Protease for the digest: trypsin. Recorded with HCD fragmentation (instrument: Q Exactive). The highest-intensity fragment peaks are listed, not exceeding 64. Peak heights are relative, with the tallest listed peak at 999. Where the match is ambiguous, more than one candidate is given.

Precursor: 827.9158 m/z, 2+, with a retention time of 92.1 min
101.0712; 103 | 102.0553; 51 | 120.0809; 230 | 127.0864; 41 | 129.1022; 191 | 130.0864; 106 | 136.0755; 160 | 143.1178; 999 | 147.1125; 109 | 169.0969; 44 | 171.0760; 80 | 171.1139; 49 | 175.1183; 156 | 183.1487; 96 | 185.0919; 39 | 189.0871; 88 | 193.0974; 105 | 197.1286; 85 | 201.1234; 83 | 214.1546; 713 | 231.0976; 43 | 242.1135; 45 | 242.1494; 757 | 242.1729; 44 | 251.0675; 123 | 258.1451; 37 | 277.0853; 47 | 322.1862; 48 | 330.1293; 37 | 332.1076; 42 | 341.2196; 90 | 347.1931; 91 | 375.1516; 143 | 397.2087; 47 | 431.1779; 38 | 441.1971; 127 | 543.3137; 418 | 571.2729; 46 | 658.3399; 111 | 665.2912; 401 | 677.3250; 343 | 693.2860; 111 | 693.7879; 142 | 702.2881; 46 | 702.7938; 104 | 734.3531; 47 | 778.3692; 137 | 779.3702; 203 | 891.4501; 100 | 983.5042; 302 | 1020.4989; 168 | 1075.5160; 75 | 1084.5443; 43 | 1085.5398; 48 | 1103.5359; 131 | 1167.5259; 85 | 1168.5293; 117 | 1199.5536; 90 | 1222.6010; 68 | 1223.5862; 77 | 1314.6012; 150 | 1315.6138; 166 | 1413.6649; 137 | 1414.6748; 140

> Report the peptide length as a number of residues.
The peptide has 15 residues.

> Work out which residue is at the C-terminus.
It is lysine (K).

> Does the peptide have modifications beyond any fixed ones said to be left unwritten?
Affirmative: carbamidomethylation on the N-terminus.

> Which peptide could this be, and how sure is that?
(cam)-LAVDDTPLDDPVAEK
Assignment confidence: 0.85
Runners-up: none of these, 0.15

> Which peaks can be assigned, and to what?
imm. E: 102.0553
y1-H2O: 129.1022
y1-NH3: 130.0864
a1: 143.1178
y1: 147.1125
b1: 171.1139
int PV: 197.1286
a2: 214.1546
b2: 242.1494
y2-H2O: 258.1451
int VDD: 330.1293
int DDT: 332.1076
b3: 341.2196
y3: 347.1931
int PVAE: 397.2087
int VDDT: 431.1779
int PLDD: 441.1971
y5: 543.3137
b5: 571.2729
y6: 658.3399
y14-NH3²⁺: 734.3531
y9: 983.5042
y10: 1084.5443
y10 M+1: 1085.5398
y12: 1314.6012
y12 M+1: 1315.6138
y13: 1413.6649
y13 M+1: 1414.6748

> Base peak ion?
It is a1 at m/z 143.1178: the first residue (L), charge 1+, minus CO.

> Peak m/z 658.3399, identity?
Peak m/z 658.3399 -> y6: the last 6 residues (DPVAEK), charge 1+.

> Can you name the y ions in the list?
y1, y3, y5, y6, y9, y10, y12 and y13.